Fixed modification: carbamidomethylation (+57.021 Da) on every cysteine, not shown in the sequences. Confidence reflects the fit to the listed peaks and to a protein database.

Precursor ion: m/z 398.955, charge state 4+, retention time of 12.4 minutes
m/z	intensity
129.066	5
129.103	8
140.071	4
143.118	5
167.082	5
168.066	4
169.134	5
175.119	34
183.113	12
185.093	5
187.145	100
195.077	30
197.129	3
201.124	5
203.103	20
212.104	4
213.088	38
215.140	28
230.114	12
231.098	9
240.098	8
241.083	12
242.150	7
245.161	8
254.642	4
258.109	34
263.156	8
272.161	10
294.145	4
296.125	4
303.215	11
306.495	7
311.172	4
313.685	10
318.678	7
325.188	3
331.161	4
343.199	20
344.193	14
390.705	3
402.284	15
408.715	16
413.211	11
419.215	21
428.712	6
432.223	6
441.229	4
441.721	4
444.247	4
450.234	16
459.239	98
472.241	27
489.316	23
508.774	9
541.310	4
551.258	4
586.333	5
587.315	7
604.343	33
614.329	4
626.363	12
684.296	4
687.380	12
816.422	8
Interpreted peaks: nothing assigned
Hits: unknown

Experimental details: Organism: Homo sapiens. Conditions of this sample: material: skin; fraction: upper gel band. Digestion: trypsin. Fragmentation by HCD; spectra measured on Orbitrap Eclipse.